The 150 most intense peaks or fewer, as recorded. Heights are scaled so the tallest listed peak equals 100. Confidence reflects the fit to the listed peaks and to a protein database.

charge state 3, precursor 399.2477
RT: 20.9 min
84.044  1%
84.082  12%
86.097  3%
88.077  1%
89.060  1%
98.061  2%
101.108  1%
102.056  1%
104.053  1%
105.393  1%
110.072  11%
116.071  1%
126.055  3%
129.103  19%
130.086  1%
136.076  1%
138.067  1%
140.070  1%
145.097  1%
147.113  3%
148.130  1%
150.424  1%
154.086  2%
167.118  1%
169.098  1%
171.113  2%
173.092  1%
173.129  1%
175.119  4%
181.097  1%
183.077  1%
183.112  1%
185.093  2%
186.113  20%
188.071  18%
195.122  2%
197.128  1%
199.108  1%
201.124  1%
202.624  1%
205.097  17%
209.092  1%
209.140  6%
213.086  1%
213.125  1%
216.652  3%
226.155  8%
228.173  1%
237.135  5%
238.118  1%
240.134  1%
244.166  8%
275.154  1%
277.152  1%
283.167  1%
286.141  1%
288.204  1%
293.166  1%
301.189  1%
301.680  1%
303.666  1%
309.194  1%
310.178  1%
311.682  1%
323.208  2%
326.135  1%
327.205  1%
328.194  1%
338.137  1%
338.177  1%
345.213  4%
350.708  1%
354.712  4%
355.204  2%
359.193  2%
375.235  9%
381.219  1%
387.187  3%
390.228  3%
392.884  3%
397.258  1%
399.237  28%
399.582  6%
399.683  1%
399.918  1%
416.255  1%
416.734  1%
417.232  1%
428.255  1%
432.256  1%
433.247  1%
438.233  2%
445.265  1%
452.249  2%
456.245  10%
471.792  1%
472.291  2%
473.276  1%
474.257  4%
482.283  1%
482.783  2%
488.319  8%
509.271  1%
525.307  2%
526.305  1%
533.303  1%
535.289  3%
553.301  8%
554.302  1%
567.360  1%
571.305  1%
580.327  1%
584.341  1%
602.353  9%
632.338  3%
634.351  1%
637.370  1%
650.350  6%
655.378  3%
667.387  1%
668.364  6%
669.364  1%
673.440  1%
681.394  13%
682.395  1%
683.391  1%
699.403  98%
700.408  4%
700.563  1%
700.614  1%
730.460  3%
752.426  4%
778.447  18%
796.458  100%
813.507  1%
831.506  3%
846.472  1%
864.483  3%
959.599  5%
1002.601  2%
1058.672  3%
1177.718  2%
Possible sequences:
#1 HVKTGGKISLR (probable)
Theoretical neutral mass: 1194.7197 Da
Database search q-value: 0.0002
Source protein: BAG family molecular chaperone regulator 5 (BAG5, Q9UL15)
Taxon: Homo sapiens
Neutral mass: 1194.721 Da
Residues whose order the peaks leave open: G6-K7
Ion assignments:
- 84.082: imm K-NH3
- 86.097: imm L/I
- 101.108: imm K
- 110.072: imm H
- 175.119: y1
- 209.140: a2
- 237.135: b2
- 288.204: y2
- 354.712: b7^2
- 375.235: y3
- 416.255: y8^2
- 471.792: y9-NH3^2
- 488.319: y4
- 673.440: y6
- 730.460: y7
- 831.506: y8
- 959.599: y9
- 1058.672: y10

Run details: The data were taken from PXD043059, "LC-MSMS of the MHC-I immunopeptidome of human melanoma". Sample species: Homo sapiens. Conditions of this sample: extract: MHC class I immunoprecipitated peptides. No protease digestion was performed before the peptides were measured. Measured on orbitrap.